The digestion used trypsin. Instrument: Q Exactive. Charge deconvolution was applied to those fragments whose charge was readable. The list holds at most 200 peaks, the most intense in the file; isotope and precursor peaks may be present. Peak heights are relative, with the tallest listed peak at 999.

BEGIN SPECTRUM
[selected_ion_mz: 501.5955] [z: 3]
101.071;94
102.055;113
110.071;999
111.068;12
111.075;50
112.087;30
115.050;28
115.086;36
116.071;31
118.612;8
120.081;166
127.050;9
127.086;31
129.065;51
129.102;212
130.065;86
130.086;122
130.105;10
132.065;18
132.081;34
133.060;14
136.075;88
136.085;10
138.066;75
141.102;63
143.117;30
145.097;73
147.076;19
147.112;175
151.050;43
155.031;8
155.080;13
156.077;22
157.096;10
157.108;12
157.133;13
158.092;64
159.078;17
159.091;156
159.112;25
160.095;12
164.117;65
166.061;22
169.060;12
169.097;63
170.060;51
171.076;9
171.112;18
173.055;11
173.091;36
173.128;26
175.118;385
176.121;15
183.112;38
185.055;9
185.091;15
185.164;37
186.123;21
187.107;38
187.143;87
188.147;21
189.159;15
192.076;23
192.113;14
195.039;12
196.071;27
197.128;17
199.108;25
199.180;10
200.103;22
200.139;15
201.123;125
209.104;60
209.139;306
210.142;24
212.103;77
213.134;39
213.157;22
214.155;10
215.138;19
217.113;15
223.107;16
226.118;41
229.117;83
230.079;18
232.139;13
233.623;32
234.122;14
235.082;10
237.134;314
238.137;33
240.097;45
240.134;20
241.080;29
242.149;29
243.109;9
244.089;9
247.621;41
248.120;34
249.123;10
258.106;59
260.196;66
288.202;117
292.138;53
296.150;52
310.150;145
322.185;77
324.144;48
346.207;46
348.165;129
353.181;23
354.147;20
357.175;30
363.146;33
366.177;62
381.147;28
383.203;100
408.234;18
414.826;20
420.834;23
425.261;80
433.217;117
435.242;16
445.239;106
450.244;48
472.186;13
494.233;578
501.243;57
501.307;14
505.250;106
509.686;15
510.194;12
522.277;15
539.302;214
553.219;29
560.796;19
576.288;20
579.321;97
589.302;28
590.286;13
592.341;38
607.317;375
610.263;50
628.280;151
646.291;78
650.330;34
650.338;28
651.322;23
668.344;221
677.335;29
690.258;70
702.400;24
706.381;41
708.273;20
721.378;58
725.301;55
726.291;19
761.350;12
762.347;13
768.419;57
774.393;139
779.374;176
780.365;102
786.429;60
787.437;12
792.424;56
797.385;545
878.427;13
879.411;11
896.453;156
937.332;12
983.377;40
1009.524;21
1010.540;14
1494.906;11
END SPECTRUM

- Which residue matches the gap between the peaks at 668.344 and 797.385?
  Gap: 129.041 | Match: glutamate (E) | Residue mass: 129.043

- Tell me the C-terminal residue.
  R (arginine).

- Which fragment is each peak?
  * 101.071 = Imm-Q
* 102.055 = Imm-E
* 110.071 = Imm-H
* 111.075 = Imm-H iso1
* 112.087 = Imm-R-NH3
* 157.108 = y1-H2O
* 158.092 = y1-NH3
* 175.118 = y1
* 176.121 = y1 iso1
* 185.164 = int(LV-CO)
* 201.123 = int(VE-CO)
* 209.139 = a2
* 210.142 = a2 iso1
* 213.134 = y3++
* 213.157 = int(LV)
* 214.155 = int(QL-CO)
* 229.117 = int(VE)
* 237.134 = b2
* 238.137 = b2 iso1
* 240.097 = int(EQ-H2O)
* 242.149 = int(QL)
* 247.621 = b4++
* 258.106 = int(EQ)
* 288.202 = y2
* 348.165 = b3-H2O
* 357.175 = int(VEQ)
* 366.177 = b3
* 408.234 = y3-NH3
* 425.261 = y3
* 494.233 = b4
* 510.194 = int(EENH)
* 522.277 = y4-NH3
* 539.302 = y4
* 579.321 = a5
* 589.302 = b5-H2O
* 590.286 = b5-NH3
* 607.317 = b5
* 650.338 = y5-H2O
* 651.322 = y5-NH3
* 668.344 = y5
* 706.381 = b6
* 779.374 = y6-H2O
* 780.365 = y6-NH3
* 797.385 = y6
* 896.453 = y7

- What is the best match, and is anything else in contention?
  1. HVEQLVEENHLR, 99%

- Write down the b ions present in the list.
  b2, b3, b4, b5 and b6.

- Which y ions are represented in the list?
  y1, y2, y3, y4, y5, y6 and y7.

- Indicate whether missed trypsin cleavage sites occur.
  Count: 0.